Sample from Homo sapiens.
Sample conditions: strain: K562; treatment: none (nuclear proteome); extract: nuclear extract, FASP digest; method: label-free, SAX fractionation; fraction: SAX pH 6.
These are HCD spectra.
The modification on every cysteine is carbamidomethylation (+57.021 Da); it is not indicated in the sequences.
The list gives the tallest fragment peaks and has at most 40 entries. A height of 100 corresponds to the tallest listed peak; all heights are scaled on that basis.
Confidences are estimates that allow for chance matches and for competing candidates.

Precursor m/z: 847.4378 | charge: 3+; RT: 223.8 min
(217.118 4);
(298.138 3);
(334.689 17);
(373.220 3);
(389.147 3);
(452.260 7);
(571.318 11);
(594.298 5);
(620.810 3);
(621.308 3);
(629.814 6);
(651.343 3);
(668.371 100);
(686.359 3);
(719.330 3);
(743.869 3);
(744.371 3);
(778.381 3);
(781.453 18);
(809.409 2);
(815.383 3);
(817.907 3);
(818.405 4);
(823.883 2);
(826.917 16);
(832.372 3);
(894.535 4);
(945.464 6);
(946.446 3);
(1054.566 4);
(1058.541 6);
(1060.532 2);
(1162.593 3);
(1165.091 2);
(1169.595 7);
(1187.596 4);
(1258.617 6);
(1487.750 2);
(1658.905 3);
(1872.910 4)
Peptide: KDGNASGTTLLEALDCILPPTRPT
Posterior probability: 0.99
Other candidates: none close
Modified residues: only the fixed ones; Precursor error: -1.4 ppm; Precursor neutral mass: 2539.292 Da
Identified fragments:
(217.118 4) (y2);
(298.138 3) (?);
(334.689 17) (y6^2+);
(373.220 3) (y3);
(389.147 3) (internal LDC);
(452.260 7) (internal PPTR);
(571.318 11) (y5);
(594.298 5) (b12^2+);
(620.810 3) (b13-18^2+);
(621.308 3) (b13-17^2+);
(629.814 6) (b13^2+);
(651.343 3) (y6-17);
(668.371 100) (y6);
(686.359 3) (b14^2+);
(719.330 3) (?);
(743.869 3) (b15^2+);
(744.371 3) (b15^2+ M+1);
(778.381 3) (?);
(781.453 18) (y7);
(809.409 2) (?);
(815.383 3) (?);
(817.907 3) (?);
(818.405 4) (?);
(823.883 2) (b16^2+);
(826.917 16) (?);
(832.372 3) (b9);
(894.535 4) (y8);
(945.464 6) (b10);
(946.446 3) (?);
(1054.566 4) (y9);
(1058.541 6) (b11);
(1060.532 2) (?);
(1162.593 3) (b22^2+);
(1165.091 2) (?);
(1169.595 7) (y10);
(1187.596 4) (b12);
(1258.617 6) (b13);
(1487.750 2) (?);
(1658.905 3) (?);
(1872.910 4) (b18)